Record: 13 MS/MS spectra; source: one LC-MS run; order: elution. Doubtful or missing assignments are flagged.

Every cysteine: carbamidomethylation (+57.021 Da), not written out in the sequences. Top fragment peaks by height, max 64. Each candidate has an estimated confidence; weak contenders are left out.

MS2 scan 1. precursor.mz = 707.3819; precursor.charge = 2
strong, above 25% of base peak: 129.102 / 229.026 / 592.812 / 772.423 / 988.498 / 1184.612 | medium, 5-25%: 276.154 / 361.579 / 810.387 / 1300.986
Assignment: KTPVTDPATGAVKE
Conf.: very likely
Calculated monoisotopic mass: 1412.7511 Da
Assigned peaks: [(772.423, "y8"), (1184.612, "y12"), (592.812, "y12++"), (988.498, "y10"), (276.154, "y2")]

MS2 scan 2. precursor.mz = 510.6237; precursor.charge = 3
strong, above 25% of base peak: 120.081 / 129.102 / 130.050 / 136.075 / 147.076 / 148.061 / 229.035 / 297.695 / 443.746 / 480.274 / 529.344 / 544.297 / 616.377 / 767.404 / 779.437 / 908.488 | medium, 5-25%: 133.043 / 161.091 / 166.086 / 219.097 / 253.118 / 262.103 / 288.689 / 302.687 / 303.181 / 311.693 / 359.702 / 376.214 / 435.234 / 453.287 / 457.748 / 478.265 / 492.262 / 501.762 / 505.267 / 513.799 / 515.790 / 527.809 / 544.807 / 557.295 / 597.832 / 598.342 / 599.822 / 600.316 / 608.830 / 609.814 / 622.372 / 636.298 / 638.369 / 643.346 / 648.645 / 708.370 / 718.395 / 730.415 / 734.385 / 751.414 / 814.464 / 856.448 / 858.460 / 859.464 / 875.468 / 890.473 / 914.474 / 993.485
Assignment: KRHSLEYSLRIQ
Conf.: very likely
Calculated monoisotopic mass: 1528.8474 Da
Assigned peaks: [(616.377, "y5"), (779.437, "y6"), (136.075, "Y immonium"), (147.076, "y1"), (908.488, "y7"), (130.050, "y1-NH3"), (529.344, "y4"), (751.414, "b6"), (376.214, "b6++"), (311.693, "b5++"), (457.748, "b7++"), (622.372, "b5"), (492.262, "b4-NH3"), (303.181, "b5-NH3++"), (890.473, "y7-H2O"), (734.385, "b6-NH3"), (914.474, "b7"), (302.687, "b5-H2O++")]

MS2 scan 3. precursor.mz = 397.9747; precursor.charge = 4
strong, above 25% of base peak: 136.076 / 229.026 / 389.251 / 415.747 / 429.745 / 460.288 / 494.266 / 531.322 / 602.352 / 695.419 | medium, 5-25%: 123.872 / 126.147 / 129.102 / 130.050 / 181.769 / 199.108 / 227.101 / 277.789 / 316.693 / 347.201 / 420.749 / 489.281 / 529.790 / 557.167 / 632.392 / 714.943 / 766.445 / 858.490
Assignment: KRLAPEYEAAATRL
Conf.: very likely
Calculated monoisotopic mass: 1587.8733 Da
Assigned peaks: [(460.288, "y4"), (136.076, "Y immonium"), (531.322, "y5"), (389.251, "y3"), (695.419, "b6"), (494.266, "b8++"), (429.745, "b7++"), (227.101, "internal-PE"), (529.790, "b9++"), (858.490, "b7"), (199.108, "internal-PE-CO")]

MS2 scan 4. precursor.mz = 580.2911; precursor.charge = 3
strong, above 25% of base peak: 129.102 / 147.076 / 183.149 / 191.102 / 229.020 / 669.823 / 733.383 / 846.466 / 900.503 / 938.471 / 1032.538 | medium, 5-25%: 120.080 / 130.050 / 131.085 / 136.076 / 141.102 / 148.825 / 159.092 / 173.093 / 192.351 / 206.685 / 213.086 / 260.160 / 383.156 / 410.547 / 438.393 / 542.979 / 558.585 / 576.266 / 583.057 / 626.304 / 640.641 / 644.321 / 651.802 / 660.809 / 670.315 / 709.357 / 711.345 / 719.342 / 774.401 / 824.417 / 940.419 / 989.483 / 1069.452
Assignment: KSHSSPSLNPDTSPITA
Conf.: very likely
Calculated monoisotopic mass: 1737.8533 Da
Assigned peaks: [(191.102, "y2"), (938.471, "b9"), (669.823, "b13++"), (660.809, "b13-H2O++"), (824.417, "b8"), (626.304, "b12++"), (711.345, "b7"), (173.093, "y2-H2O")]

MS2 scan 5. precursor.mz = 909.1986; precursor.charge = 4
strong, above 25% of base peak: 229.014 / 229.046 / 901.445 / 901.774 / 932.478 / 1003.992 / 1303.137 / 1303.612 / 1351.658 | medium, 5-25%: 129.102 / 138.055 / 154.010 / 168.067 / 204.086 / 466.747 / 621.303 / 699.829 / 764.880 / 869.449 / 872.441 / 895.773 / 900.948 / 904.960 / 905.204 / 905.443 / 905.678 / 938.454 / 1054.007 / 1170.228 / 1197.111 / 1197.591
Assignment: KGGSGGKTTGTPPDSSLVTYELHSRPEQDKFSQAA
Conf.: toss-up
Assigned peaks: [(901.774, "y24+++ M+1"), (901.445, "y24+++"), (932.478, "b11"), (1303.137, "y23++"), (1003.992, "y17++"), (1351.658, "y24++"), (905.204, "prec-NH3++++ M+1"), (1197.111, "y21++"), (904.960, "prec-NH3++++"), (621.303, "b14++"), (699.829, "b16-NH3++"), (764.880, "b17++"), (466.747, "b11++")]

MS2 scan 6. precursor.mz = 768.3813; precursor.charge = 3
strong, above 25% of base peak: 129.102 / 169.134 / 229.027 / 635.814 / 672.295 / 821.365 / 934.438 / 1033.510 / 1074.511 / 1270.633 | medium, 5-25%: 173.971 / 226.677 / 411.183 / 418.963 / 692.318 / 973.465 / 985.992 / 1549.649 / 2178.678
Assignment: KGCFQAEIVPVTTTVHDDKGT
Conf.: very likely
Calculated monoisotopic mass: 2302.1263 Da
Assigned peaks: [(1270.633, "y12"), (934.438, "b8"), (1033.510, "b9"), (821.365, "b7"), (635.814, "y12++"), (1074.511, "y10"), (672.295, "y6"), (692.318, "b6"), (411.183, "b7++"), (973.465, "y9")]

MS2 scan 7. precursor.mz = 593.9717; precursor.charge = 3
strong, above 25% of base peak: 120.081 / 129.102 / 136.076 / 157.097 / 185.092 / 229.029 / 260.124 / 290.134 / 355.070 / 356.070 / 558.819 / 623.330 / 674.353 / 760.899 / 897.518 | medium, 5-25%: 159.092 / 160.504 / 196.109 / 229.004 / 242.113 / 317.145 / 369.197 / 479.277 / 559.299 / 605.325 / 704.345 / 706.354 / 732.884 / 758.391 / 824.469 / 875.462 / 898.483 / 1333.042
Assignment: KRELFSNLQEFAGPSG
Conf.: very likely
Calculated monoisotopic mass: 1778.8951 Da
Assigned peaks: [(120.081, "F immonium"), (623.330, "b10++"), (260.124, "y3"), (760.899, "b13++"), (558.819, "b9++"), (317.145, "y4"), (875.462, "b7"), (242.113, "y3-H2O")]

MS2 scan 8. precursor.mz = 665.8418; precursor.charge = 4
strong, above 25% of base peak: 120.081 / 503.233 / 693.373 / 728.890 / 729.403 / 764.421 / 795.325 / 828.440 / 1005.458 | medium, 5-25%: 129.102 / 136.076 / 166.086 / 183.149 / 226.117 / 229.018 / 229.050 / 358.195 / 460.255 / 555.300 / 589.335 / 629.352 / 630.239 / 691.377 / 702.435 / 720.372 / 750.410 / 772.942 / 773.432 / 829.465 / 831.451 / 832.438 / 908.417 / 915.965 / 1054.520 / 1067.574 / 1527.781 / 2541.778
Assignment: KELAFLEAARQQAAQPLGERDGDF
Conf.: very likely
Calculated monoisotopic mass: 2659.3354 Da
Assigned peaks: [(1005.458, "y9"), (795.325, "y7"), (728.890, "b13++"), (764.421, "b14++"), (693.373, "b12++"), (120.081, "F immonium"), (503.233, "y9++"), (828.440, "b15++"), (589.335, "b5"), (908.417, "y8"), (629.352, "b11++"), (720.372, "b13-NH3++"), (832.438, "b23+++"), (831.451, "b7"), (166.086, "y1"), (226.117, "internal-QP")]

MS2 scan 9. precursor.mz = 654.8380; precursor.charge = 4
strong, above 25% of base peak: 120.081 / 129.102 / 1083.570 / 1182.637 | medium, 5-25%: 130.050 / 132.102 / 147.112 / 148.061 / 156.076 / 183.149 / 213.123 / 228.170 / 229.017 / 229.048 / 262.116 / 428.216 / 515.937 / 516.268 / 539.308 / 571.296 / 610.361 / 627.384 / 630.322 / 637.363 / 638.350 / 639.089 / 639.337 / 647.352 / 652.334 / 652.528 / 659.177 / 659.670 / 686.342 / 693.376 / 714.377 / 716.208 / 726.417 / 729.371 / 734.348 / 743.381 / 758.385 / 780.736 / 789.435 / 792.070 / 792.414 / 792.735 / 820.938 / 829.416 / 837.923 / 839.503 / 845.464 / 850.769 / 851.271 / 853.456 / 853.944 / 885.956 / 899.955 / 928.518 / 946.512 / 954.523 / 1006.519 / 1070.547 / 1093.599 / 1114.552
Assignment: KNFSGAELEGLVRAAQSTAM(ox)NRHI
Conf.: very likely
Calculated monoisotopic mass: 2615.3238 Da
Assigned peaks: [(120.081, "F immonium"), (132.102, "y1"), (734.348, "b7"), (820.938, "y15++"), (686.342, "y5"), (1070.547, "y20++"), (829.416, "b8-H2O"), (792.070, "y22+++"), (1006.519, "y18++"), (792.414, "y14++"), (539.308, "y4"), (693.376, "y6-CH4SO")]

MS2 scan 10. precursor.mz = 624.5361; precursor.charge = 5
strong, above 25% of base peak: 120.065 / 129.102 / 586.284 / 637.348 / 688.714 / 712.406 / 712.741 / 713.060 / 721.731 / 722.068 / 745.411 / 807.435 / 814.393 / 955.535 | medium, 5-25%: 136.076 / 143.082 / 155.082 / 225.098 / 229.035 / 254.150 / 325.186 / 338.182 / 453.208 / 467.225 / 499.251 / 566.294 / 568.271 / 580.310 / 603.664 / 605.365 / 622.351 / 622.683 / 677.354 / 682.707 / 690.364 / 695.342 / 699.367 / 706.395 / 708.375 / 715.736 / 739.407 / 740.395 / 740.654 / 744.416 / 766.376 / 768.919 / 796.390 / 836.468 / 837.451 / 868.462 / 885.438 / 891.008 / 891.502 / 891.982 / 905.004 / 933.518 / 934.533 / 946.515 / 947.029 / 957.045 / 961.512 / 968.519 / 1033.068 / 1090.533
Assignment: KNSPLVSRLTLYDIAHTPGVAADLSHIET
Conf.: very likely
Calculated monoisotopic mass: 3117.6459 Da
Assigned peaks: [(688.714, "b19+++"), (637.348, "b17+++"), (722.068, "b20+++ M+1"), (745.411, "b21+++"), (120.065, "y1"), (814.393, "y7"), (721.731, "b20+++"), (955.535, "b17++"), (807.435, "b23+++"), (586.284, "y5"), (744.416, "b13++"), (885.438, "y8"), (603.664, "b16+++"), (905.004, "b16++"), (836.468, "b15++"), (699.367, "y6"), (338.182, "internal-LSH"), (225.098, "internal-SH"), (453.208, "internal-DLSH"), (622.351, "b6-NH3"), (254.150, "internal-PGV"), (136.076, "Y immonium"), (946.515, "b17-H2O++"), (568.271, "y5-H2O"), (947.029, "b17-NH3++"), (325.186, "internal-PGVA"), (499.251, "y4"), (155.082, "internal-PG"), (467.225, "internal-SHIE"), (143.082, "internal-AA"), (796.390, "y7-H2O"), (605.365, "b11++")]

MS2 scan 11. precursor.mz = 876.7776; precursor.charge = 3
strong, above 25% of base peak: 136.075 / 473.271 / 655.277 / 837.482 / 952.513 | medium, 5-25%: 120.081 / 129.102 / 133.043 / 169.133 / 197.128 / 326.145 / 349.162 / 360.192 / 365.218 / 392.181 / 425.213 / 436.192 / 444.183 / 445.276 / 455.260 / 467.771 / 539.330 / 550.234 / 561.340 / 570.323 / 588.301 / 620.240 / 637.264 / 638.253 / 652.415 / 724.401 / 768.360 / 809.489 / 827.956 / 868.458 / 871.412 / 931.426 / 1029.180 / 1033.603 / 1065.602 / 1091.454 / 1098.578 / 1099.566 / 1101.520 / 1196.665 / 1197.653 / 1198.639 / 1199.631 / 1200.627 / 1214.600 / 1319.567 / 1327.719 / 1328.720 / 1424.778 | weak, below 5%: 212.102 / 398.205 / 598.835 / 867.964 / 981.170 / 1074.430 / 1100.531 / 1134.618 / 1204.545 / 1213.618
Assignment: KSSAVPPGLPVYLDLCYIPNHSNS
Conf.: near certain
Calculated monoisotopic mass: 2627.3054 Da
Assigned peaks: [(655.277, "y6"), (837.482, "b9"), (473.271, "b5"), (136.075, "Y immonium"), (638.253, "y6-NH3"), (768.360, "y7"), (1033.603, "b11"), (1091.454, "y9"), (724.401, "b8"), (444.183, "y4"), (365.218, "internal-AVPP"), (931.426, "y8"), (588.301, "internal-PVYLD"), (637.264, "y6-H2O"), (1196.665, "b12"), (561.340, "internal-PPGLPV"), (1319.567, "y11"), (467.771, "b10++"), (349.162, "internal-PNH"), (1424.778, "b14"), (169.133, "internal-VP-CO"), (445.276, "a5"), (550.234, "internal-PNHSN"), (197.128, "internal-VP"), (133.043, "C(cam) immonium"), (455.260, "b5-H2O"), (392.181, "internal-YLD"), (436.192, "internal-PNHS"), (809.489, "a9"), (360.192, "internal-PVY"), (570.323, "b6"), (598.835, "b12++"), (212.102, "internal-PN"), (1074.430, "y9-NH3"), (1204.545, "y10")]

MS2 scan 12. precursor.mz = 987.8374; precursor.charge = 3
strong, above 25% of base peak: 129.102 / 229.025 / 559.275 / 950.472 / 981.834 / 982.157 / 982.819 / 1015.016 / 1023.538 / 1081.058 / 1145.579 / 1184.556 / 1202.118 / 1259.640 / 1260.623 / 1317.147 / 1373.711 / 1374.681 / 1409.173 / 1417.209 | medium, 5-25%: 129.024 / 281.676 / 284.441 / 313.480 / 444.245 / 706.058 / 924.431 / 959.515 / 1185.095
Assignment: KSIDDLEDQLYQQLEQNRRLTNEL
Conf.: very likely
Calculated monoisotopic mass: 2960.4839 Da
Assigned peaks: [(1417.209, "y23++"), (1317.147, "y21++"), (1202.118, "y19++"), (1023.538, "y16++"), (1145.579, "y18++"), (1259.640, "y20++"), (1081.058, "y17++"), (982.157, "prec-NH3+++"), (559.275, "b5"), (981.834, "prec-H2O+++"), (959.515, "y15++"), (444.245, "b4")]

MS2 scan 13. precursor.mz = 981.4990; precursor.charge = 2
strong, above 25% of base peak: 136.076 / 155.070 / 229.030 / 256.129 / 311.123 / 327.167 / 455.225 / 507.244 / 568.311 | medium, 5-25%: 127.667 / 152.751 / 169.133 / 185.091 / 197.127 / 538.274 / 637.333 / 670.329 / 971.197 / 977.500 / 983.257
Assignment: (ac)-AAAAQLSLTQLSSGNPVYE
Conf.: very likely
Calculated monoisotopic mass: 1960.9742 Da
Assigned peaks: [(327.167, "b4"), (256.129, "b3"), (311.123, "y2"), (568.311, "b6"), (136.076, "Y immonium"), (507.244, "y4"), (455.225, "b5"), (185.091, "b2"), (637.333, "b7-H2O"), (197.127, "internal-PV"), (169.133, "internal-PV-CO")]

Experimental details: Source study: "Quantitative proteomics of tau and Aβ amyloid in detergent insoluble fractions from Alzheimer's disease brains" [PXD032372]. The analysed material came from Homo sapiens. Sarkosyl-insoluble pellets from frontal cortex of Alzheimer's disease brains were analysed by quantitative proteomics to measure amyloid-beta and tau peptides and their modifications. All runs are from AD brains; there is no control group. Sample conditions: material: frontal cortex; clinical group: Alzheimer's disease. The proteins underwent Lys-N digestion. Fragmentation was carried out by HCD, with Orbitrap Eclipse as the instrument.